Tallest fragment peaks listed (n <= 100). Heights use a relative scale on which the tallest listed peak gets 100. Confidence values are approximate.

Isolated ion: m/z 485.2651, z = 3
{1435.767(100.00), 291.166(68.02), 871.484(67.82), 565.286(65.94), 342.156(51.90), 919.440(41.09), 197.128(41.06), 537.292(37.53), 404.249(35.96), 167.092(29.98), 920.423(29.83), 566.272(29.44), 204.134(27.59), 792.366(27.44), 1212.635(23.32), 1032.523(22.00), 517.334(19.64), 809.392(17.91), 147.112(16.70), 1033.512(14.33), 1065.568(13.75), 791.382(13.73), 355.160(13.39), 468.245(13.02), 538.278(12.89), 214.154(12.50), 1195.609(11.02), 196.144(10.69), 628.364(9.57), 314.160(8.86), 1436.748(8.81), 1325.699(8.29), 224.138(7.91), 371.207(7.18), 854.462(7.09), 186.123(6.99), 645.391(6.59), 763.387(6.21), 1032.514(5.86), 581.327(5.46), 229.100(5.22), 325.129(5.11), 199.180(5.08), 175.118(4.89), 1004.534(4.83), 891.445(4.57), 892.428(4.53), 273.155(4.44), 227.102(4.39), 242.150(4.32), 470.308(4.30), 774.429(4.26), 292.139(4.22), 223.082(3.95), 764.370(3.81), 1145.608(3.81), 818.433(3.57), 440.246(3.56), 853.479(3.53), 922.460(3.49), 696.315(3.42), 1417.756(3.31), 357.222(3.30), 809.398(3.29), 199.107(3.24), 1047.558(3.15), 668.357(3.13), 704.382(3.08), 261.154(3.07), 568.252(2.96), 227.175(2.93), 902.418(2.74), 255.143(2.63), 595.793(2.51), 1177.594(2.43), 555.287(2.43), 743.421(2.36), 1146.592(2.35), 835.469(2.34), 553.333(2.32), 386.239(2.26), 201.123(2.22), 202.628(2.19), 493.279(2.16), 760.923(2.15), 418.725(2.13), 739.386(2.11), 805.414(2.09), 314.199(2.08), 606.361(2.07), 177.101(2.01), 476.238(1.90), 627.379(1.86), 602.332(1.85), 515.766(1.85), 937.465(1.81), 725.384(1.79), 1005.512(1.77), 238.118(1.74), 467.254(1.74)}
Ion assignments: 291.17: y(3), 871.48: y(8), 565.29: b(4)-H2O, 342.16: internal-FH[+57.0215], 919.44: b(7)-H2O, 404.25: y(4), 920.42: b(7)-NH3, 566.27: b(4)-NH3, 204.13: y(2), 792.37: b(6)-NH3, 1212.64: y(10), 1032.52: b(8)-H2O, 517.33: y(5), 809.39: b(6), 147.11: y(1), 1033.51: b(8)-NH3, 1065.57: y(9), 791.38: b(6)-H2O, 355.16: internal-PEQ, 468.25: internal-PEQL, 214.15: a(2), 1195.61: y(10)-NH3, 628.36: y(6)-NH3, 314.16: internal-FH[+57.0215]-CO, 224.14: b(2)-H2O, 371.21: b(3)-H2O, 854.46: y(8)-NH3, 186.12: y(2)-H2O, 645.39: y(6), 581.33: internal-PEQLI, 199.18: internal-LI-CO, 273.16: y(3)-H2O, 227.10: internal-PE, 242.15: b(2), 774.43: y(7), 292.14: internal-H[+57.0215]P, 1145.61: b(9)-H2O, 853.48: y(8)-H2O, 199.11: internal-PE-CO, 1047.56: y(9)-H2O, 668.36: internal-PEQLIS, 568.25: internal-FH[+57.0215]PE, 227.18: internal-LI, 1146.59: b(9)-NH3, 386.24: y(4)-H2O, 201.12: internal-IS, 202.63: y(4)++, 627.38: y(6)-H2O
Putative IDs:
1. QLFH[+57.0215]PEQLISGK - 90%
Modifications: carbamidomethylation on H4; Formula: C66H104N18O19; Share of listed intensity explained: 66%; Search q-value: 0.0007; Observed mass: 1452.773 Da; Residues whose order the peaks leave open: Q1-L2

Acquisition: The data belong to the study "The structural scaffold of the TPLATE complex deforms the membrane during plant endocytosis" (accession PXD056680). The sample is from Arabidopsis thaliana. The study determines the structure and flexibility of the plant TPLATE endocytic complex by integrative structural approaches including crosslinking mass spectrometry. Digested with trypsin. Precursor fragmentation: HCD.